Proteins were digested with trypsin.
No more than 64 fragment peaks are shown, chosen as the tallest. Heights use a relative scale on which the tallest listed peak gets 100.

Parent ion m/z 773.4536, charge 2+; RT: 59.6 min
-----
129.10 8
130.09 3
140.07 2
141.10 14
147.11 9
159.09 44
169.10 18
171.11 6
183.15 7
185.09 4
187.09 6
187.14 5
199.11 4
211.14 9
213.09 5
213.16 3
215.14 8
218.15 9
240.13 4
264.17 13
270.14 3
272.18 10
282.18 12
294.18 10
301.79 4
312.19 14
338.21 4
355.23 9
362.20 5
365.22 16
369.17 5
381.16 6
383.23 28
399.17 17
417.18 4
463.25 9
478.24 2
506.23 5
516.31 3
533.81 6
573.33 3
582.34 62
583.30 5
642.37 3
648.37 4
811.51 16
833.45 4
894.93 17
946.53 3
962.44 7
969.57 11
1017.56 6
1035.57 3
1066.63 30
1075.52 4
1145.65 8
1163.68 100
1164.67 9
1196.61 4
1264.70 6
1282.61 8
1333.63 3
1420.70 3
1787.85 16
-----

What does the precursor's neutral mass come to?
The calculation (m/z − 1.00728) × 2 returns 1544.893 Da.

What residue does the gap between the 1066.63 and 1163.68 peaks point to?
Gap of 97.05 observed, consistent with residue mass 97.05 for proline (P).

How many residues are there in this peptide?
The peptide is 16 residues long.

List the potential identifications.
APLTPPGTPVVNALAK (0.99)

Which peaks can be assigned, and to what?
y1 +K (147.11) | y2 +A (218.15) | y5 +NAL (516.31) | y8 +PVV (811.51) | y10 +GT (969.57) | y11 +P (1066.63) | y11²⁺ (533.81) | y12 +P (1163.68) | y12²⁺ (582.34) | b2 +AP (169.10) | b3 +L (282.18) | b4 +T (383.23) | y1-H2O (129.10) | y1-NH3 (130.09) | y12-H2O (1145.65) | y12-H2O²⁺ (573.33) | b3-H2O (264.17) | b4-H2O (365.22) | a2 (141.10) | a4 (355.23) | internal TP-CO (171.11) | internal PL-CO (183.15) | internal LT-CO (187.14) | internal TP (199.11) | internal PL (211.14) | internal LT (215.14) | internal PLT-H2O (294.18) | internal PLT (312.19)

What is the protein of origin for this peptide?
inositol-3-phosphate synthase (SMACR_06543, A0A8S8ZXD5), residues 495 to 510.

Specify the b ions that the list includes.
b2, b3 and b4.

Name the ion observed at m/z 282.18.
The peak at m/z 282.18 is assigned to b3, which represents the first 3 residues (APL), charge 1+.

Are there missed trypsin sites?
None were missed.